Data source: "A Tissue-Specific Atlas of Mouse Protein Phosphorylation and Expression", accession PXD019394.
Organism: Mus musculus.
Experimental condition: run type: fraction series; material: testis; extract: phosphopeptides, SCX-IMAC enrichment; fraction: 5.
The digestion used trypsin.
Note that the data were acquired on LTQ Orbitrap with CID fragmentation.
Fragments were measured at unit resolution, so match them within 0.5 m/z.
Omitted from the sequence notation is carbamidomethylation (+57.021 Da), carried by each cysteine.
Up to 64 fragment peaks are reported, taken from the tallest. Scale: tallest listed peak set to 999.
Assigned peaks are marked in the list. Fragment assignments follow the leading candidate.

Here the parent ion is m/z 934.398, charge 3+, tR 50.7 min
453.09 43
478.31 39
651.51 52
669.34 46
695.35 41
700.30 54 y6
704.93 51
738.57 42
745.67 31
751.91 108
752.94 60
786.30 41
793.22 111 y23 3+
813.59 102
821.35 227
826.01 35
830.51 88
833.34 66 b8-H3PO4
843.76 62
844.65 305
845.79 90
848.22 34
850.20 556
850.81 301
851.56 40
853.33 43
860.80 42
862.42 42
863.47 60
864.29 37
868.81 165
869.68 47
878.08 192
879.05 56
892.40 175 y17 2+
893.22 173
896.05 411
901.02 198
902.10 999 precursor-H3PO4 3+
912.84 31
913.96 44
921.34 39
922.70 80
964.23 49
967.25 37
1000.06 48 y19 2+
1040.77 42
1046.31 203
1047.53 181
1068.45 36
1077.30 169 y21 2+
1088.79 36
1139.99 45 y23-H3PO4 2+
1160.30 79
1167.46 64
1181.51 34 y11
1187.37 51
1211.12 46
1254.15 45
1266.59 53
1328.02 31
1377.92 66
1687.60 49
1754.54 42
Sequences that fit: {"S[+79.9663]PCGS[+79.9663]PGQSPPTGYSILSPAHFSGPR": "90%", "S[+79.9663]PCGSPGQS[+79.9663]PPTGYSILSPAHFSGPR": "5%"}
The fragments leave the site open.
Modified residues: phosphorylation on S1 and phosphorylation on S5
Calculated mass: 2800.1717 Da
Matched intensity: 25%
Cleavages seen: 6 of 25
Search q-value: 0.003
Organism: Mus musculus
Neutral mass: 2800.172 Da
Residues whose order the peaks leave open: S1-C3, G4-S5, P6-G7, Q8-S9, P10-S15, I16-A20, H21-R26